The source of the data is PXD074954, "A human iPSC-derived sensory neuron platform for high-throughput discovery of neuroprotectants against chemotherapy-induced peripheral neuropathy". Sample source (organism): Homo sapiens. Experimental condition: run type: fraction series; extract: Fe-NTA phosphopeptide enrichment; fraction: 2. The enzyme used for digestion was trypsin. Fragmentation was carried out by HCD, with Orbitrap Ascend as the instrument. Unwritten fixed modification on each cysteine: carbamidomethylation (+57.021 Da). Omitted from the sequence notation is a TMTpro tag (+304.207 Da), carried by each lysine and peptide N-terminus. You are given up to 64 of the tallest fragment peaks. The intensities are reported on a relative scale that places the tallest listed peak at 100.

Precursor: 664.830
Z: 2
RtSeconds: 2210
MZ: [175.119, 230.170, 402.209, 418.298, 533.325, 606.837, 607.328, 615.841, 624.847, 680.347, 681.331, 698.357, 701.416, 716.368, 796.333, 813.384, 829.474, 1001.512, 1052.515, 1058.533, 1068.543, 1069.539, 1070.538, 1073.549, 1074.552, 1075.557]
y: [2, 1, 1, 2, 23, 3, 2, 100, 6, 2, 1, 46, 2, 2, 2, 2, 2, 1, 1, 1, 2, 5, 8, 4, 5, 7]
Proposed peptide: LDPAQS[Phospho]ASR
Match confidence: 0.55
Other contenders: LDPAQSAS[Phospho]R - 0.40
Protein: Spectrin alpha chain, non-erythrocytic 1 (SPTAN1, Q13813)
Location: 1024-1032
Protein's organism: Homo sapiens
Peak annotations, assuming the first:
parent-H3PO4^2: 615.841
y7-H3PO4: 698.357
b2: 533.325
b1: 418.298
y7: 796.333
y1: 175.119
b5: 829.474
b4: 701.416
y8-H3PO4: 813.384
y4-H3PO4: 402.209